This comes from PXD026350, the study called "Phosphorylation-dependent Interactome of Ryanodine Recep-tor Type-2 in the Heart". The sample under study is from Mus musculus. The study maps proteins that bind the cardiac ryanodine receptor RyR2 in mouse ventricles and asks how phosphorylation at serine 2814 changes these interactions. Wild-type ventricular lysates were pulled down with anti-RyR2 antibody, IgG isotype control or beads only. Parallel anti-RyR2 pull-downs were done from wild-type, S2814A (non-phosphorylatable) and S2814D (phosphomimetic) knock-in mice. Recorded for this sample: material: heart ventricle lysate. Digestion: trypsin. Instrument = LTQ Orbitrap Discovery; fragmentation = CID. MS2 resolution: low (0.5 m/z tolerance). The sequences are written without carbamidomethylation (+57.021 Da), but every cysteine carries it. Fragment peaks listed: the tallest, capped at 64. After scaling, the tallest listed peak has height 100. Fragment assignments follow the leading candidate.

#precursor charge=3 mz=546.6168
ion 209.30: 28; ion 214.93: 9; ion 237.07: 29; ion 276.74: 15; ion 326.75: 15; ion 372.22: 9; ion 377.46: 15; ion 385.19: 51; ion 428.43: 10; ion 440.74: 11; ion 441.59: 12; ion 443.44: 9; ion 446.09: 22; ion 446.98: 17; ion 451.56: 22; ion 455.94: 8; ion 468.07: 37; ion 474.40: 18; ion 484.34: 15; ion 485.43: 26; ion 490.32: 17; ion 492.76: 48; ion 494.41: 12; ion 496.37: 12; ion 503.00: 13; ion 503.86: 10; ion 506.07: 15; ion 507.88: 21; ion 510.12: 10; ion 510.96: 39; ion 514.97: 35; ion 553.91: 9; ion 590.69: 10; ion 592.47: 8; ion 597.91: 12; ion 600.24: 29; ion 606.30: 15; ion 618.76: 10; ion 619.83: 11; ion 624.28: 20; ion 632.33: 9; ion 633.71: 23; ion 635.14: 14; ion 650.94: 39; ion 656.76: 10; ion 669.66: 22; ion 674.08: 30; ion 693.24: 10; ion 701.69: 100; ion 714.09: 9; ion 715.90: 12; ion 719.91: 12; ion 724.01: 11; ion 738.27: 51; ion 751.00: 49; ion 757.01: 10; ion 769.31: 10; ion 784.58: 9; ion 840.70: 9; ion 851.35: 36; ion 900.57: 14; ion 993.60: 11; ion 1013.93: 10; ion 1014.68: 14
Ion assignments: 738.27 y6, 851.35 y7 +L, 507.88 y8^2 +Y, 600.24 y10^2 +GK, 650.94 y11^2 +T, 701.69 y12^2 +T, 468.07 y12^3, 751.00 y13^2 +V, 237.07 b2 +HV, 494.41 b9^2, 606.30 b6-H2O, 769.31 b7-H2O, 385.19 b7-H2O^2, 624.28 b6 or b11^2
Candidates, best first:
#1 HVTTGKYLSLM(+15.99)EDK (99%)
Modifications: oxidation on M11 | Chemical formula: C71H116N18O24S | Calculated monoisotopic mass: 1636.8131 Da | Mass error: +9.5 ppm | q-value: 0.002